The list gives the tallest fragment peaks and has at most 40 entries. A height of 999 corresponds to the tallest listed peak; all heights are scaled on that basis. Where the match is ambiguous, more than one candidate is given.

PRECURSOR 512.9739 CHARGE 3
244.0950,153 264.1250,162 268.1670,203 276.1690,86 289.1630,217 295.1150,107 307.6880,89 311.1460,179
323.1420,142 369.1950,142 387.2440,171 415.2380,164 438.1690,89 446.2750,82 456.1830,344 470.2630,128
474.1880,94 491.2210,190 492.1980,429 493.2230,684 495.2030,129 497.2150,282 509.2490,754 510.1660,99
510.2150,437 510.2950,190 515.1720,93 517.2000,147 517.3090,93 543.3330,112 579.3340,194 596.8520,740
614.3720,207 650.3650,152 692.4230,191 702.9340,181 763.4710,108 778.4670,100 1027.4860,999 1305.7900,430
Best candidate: PAVFKAPIRPDIVN - very high
Modifications: none
Elemental formula: C72H117N19O18
Monoisotopic mass: 1535.8824 Da
Error: +11.4 ppm
Cleavages seen: 7 of 13
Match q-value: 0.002
Order not fixed by the main ion series: P1-V3, P7-D11
Peaks accounted for: {"268.1670": "b3", "415.2380": "b4", "543.3330": "b5", "614.3720": "b6", "307.6880": "b6++", "596.8520": "b11++", "1305.7900": "b12", "702.9340": "b13++", "387.2440": "a4", "369.1950": "internal RPD", "446.2750": "internal AVFK", "579.3340": "internal PIRPD", "692.4230": "internal PIRPDI"}

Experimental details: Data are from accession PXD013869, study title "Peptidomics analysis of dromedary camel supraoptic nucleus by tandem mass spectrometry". organism=Camelus dromedarius. The sample: run type: fraction series; material: supraoptic nucleus; setting: summer; extract: aqueous 2,5-dihydroxybenzoic acid extract, C18 HPLC fraction. Keep in mind that nobody digested this sample with a protease before measuring it. Measurements were performed with impact HD as the instrument.